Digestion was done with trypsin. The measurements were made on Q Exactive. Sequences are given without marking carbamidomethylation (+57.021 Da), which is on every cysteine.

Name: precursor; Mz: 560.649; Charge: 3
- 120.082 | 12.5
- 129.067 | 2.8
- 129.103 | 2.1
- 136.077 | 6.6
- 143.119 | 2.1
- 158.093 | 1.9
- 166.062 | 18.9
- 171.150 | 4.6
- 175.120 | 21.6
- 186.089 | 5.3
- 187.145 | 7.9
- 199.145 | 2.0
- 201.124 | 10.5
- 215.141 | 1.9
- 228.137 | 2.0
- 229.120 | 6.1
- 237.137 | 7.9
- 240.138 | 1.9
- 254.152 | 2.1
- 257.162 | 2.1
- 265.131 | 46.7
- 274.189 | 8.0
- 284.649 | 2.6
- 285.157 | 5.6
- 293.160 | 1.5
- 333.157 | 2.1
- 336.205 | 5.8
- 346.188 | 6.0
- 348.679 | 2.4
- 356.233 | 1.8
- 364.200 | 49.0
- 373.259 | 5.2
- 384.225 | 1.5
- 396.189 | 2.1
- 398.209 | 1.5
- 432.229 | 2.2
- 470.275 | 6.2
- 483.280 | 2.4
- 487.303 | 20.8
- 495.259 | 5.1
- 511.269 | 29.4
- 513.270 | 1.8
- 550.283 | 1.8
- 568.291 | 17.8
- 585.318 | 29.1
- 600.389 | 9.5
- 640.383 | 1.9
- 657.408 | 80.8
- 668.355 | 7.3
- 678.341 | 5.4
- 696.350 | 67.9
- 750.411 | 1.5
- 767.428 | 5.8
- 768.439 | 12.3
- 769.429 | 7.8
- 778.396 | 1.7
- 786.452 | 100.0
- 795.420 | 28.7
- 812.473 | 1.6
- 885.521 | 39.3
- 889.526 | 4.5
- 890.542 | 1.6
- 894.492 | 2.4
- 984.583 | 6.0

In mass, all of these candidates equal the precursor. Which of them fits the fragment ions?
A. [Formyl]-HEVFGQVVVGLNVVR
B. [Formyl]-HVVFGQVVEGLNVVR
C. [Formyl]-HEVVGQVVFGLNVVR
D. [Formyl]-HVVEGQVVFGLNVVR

Candidate B: [Formyl]-HVVFGQVVEGLNVVR.

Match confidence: 90%
Marked peaks:
120.082: F immonium
158.093: y1-NH3
166.062: b1
171.150: int VV-CO
175.120: y1
186.089: int GQ
199.145: int VV
201.124: int VE-CO
228.137: int QV
229.120: int VE
237.137: a2
257.162: y2-NH3
265.131: b2
274.189: y2
284.649: b5^2
285.157: int GQV
333.157: int FGQ
336.205: a3
346.188: b3-H2O
348.679: b6^2
356.233: y3-NH3
364.200: b3
373.259: y3
384.225: int GQVV
398.209: b7^2
432.229: int VFGQ
470.275: y4-NH3
487.303: y4
511.269: b4
550.283: b5-H2O
568.291: b5
600.389: y5
640.383: y6-NH3
657.408: y6
668.355: a6
678.341: b6-H2O
696.350: b6
767.428: a7
768.439: y7-H2O
769.429: y7-NH3
778.396: b7-NH3
786.452: y7
795.420: b7
885.521: y8
894.492: b8
984.583: y9